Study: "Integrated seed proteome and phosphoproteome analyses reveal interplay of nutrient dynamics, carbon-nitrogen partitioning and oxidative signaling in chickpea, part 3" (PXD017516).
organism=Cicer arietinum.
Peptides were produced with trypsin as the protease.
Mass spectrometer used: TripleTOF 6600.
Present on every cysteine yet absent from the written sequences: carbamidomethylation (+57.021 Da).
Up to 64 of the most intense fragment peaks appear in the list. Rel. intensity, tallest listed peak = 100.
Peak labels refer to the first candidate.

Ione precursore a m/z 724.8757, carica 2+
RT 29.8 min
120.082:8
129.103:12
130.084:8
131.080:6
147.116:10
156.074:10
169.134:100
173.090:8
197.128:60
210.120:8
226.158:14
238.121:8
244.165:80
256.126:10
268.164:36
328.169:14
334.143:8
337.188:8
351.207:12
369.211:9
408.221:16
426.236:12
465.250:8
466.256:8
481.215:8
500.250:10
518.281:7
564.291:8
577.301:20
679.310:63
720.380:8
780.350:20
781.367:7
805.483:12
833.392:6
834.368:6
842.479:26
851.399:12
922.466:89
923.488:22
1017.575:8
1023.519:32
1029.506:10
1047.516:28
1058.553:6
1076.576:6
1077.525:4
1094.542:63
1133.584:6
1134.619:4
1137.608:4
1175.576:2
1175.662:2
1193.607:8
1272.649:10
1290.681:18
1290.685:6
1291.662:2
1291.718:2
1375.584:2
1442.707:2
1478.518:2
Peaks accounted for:
y2 244.165
y5 577.301
y8 922.466
y9 1023.519
y10 1094.542
y11 1193.607
y12 1290.681
b3 256.126
b5 426.236
y1-H2O 129.103
y10-NH3 1077.525
y12-H2O 1272.649
b3-H2O 238.121
b4-H2O 337.188
b5-H2O 408.221
a2 131.080
internal PVA 268.164
internal TPVA 369.211
internal PTFFAD 679.310
imm F 120.082
Shortlist: {"GTPVATPTFFADPK": "firm"}
Mods: none
Chemical formula: C68H101N15O20
Calculated mass: 1447.7347 Da
Precursor mass error: +1.5 ppm
Cleavages seen: 7 of 13
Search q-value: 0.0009
Taxon: Cicer arietinum
Observed mass: 1447.737 Da